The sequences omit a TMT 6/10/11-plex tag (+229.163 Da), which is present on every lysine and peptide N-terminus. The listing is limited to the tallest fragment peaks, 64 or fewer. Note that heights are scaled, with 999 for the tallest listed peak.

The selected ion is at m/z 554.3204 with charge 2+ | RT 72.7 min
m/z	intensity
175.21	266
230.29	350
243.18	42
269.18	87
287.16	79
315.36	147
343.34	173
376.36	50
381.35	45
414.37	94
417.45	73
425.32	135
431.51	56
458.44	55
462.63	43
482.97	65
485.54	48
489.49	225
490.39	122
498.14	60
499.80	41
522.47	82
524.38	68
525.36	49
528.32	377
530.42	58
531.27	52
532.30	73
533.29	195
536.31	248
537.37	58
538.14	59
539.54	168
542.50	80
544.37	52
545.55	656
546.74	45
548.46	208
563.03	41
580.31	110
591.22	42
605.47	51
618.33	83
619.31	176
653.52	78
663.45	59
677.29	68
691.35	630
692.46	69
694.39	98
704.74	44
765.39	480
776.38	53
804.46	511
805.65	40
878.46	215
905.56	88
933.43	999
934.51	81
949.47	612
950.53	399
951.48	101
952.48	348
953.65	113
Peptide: IANYLER
Confidence: confident
Alternatives: none in contention
PTMs: only the fixed ones | Molecular formula: C47[13C]4H83N12[15N]O14 | Calculated monoisotopic mass: 1106.6287 Da | Precursor mass error: -2.2 ppm | Share of listed intensity explained: 48% | Cleavages seen: 6 of 6 | Neutral mass: 1106.626 Da
Marked peaks: 933.43 b6, 545.55 precursor-H2O²⁺, 691.35 b4, 804.46 b5, 765.39 y6, 528.32 b3, 175.21 y1, 343.34 b1, 315.36 a1, 580.31 y4, 694.39 y5, 414.37 b2, 905.56 a6, 934.51 b6 isotope, 287.16 y2-NH3, 692.46 b4 isotope, 677.29 y5-NH3, 663.45 a4, 805.65 b5 isotope

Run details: The proteins were cleaved with trypsin. Instrument used: Orbitrap Fusion Lumos. Fragmentation used: CID. Fragment masses are of low resolution, good to about 0.5 m/z.